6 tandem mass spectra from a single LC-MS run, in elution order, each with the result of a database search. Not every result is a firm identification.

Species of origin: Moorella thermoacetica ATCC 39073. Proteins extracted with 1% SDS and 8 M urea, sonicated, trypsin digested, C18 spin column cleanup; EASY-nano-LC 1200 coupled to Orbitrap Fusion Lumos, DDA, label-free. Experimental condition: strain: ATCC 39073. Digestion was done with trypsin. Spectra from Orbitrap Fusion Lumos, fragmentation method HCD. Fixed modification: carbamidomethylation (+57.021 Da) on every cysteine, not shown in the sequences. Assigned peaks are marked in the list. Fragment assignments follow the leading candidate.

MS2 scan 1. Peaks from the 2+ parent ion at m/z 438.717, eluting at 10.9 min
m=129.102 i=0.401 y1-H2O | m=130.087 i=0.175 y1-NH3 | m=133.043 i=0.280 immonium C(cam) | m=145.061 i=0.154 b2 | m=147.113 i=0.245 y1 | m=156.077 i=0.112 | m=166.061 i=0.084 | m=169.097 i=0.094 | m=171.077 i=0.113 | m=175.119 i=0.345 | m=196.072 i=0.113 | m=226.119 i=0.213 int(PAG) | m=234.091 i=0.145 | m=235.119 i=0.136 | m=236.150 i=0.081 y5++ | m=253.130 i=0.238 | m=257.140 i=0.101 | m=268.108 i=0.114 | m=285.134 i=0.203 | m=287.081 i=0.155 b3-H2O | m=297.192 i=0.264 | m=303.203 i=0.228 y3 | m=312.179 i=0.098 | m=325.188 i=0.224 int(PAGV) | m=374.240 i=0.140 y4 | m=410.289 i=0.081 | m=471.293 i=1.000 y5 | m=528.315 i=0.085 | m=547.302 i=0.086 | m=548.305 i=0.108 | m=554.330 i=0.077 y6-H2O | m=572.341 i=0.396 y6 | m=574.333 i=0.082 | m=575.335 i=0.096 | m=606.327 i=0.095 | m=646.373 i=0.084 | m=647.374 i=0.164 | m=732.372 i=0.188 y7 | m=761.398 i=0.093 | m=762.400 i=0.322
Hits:
1) GSCTPAGVK [99%]

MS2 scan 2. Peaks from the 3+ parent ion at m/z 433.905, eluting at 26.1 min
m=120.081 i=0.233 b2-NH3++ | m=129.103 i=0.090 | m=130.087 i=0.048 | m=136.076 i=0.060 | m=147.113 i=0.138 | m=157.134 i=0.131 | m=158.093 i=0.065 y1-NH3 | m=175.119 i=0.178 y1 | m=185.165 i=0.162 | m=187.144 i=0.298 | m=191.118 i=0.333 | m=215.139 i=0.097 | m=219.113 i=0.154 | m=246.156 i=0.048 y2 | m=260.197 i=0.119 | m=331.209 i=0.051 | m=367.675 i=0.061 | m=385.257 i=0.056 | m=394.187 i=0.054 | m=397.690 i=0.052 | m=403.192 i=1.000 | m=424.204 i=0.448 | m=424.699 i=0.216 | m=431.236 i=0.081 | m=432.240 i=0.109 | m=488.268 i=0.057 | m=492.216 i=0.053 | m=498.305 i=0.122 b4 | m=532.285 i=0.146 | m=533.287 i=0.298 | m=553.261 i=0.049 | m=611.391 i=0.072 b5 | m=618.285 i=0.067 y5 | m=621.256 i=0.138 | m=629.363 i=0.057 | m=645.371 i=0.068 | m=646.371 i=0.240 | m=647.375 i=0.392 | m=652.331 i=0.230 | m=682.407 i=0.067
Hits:
1) RVLELANEEAR [90%]

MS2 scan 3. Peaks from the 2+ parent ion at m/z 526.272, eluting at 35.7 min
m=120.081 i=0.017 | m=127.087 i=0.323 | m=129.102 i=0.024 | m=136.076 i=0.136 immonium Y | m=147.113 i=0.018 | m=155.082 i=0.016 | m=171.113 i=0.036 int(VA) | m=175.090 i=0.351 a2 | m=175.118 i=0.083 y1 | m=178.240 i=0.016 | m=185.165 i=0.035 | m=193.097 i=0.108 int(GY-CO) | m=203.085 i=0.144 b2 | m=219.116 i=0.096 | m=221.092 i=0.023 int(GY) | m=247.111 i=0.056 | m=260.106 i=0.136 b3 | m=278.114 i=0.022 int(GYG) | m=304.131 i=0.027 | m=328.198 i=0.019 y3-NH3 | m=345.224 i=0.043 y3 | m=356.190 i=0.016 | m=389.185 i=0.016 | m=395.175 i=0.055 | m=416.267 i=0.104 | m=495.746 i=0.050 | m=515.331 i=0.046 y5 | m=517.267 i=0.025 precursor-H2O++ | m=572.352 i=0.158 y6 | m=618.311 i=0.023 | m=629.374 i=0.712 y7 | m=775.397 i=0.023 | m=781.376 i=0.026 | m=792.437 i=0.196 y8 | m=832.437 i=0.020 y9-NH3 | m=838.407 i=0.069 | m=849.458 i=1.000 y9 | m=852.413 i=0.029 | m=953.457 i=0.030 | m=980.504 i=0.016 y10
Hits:
1) AMGYGGVAAVR [99%]

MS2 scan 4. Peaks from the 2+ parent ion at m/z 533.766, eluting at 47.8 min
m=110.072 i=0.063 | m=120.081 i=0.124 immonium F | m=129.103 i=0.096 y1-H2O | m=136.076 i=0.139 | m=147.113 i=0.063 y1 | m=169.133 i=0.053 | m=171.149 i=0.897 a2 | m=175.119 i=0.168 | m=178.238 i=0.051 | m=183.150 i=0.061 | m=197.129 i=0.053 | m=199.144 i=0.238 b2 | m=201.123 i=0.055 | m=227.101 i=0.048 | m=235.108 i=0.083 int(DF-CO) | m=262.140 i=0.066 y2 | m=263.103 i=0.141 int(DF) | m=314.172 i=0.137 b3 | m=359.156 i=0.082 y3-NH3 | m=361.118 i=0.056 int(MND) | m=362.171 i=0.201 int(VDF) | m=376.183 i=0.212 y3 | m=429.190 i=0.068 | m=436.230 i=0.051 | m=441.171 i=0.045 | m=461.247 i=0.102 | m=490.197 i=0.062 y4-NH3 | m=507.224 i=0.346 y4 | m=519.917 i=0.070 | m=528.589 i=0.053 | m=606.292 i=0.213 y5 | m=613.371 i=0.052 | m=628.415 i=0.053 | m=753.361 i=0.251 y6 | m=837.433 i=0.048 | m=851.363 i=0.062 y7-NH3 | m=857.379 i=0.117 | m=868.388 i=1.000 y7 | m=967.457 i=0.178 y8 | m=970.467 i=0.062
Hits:
1) VVDFVMNDK [99%]

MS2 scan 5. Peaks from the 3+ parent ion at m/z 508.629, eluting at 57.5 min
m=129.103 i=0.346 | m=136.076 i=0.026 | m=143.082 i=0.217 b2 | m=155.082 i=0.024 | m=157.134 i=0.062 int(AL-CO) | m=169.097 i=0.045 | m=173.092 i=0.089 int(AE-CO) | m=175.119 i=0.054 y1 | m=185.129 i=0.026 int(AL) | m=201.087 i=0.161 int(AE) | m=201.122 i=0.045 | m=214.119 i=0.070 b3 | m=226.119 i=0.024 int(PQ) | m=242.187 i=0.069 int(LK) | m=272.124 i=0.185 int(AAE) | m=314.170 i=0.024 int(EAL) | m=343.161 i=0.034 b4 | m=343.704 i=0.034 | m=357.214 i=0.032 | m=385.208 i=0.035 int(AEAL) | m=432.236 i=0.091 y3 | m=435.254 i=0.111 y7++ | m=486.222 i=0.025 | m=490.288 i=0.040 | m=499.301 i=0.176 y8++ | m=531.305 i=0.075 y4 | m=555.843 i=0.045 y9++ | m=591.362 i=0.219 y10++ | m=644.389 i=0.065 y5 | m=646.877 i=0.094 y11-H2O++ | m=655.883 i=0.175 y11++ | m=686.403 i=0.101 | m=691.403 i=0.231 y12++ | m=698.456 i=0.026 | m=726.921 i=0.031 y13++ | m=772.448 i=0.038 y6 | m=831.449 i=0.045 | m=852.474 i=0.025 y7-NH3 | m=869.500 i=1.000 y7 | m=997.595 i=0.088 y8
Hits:
1) AAAEALKPQLVAWR [99%]

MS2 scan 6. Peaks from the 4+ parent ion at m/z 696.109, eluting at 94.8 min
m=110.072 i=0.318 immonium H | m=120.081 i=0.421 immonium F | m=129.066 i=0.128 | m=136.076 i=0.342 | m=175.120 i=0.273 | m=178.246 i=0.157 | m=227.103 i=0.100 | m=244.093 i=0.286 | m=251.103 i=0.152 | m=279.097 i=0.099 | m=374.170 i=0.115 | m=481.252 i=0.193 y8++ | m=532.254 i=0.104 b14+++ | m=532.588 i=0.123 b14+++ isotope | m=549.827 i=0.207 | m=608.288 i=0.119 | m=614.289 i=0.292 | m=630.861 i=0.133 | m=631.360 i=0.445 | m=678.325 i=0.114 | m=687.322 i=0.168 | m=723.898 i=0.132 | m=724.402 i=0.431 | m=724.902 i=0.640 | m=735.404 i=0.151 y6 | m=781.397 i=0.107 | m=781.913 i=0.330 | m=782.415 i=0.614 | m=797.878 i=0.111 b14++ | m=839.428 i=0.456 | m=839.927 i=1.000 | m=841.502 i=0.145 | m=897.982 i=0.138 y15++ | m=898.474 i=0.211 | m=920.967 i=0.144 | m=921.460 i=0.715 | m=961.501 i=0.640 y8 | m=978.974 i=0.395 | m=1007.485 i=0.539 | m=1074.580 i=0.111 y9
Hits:
1) FGM(+15.99)NVTLAHPPEFHLLPEFIEQAK [60%]
2) something unlisted [40%]